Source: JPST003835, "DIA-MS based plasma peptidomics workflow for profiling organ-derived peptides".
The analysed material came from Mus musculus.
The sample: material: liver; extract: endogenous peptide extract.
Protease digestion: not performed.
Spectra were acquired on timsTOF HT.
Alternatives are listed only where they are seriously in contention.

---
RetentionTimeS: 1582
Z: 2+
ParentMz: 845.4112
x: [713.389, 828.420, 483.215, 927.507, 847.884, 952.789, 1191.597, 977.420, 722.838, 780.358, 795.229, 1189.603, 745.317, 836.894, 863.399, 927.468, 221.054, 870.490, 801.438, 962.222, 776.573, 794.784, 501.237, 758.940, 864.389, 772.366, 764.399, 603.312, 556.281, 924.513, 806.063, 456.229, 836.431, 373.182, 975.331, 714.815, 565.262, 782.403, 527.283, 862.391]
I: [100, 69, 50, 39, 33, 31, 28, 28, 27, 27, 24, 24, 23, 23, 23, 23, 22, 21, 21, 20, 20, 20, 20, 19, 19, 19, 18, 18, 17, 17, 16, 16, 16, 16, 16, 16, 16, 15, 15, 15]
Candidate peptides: {"EGQSVDFVDPNKQNL": 0.90}
Mods: none
Molecular formula: C72H112N20O27
Intensity explained: 44%
Source protein: Carbamoyl-phosphate synthase [ammonia], mitochondrial (Cps1, Q8C196)
Protein positions: 186-200
Protein's organism: Mus musculus
Residues whose order the peaks leave open: E1-V5, D6-F7, P10-Q13, N14-L15
Peak identities: 483.215: b5-H2O; 501.237: b5; 713.389: y6; 722.838: b13²⁺; 745.317: b7-H2O; 772.366: y14-NH3²⁺; 828.420: y7; 836.894: precursor-NH3²⁺; 862.391: b8; 927.507: y8; 977.420: b9; 1189.603: y10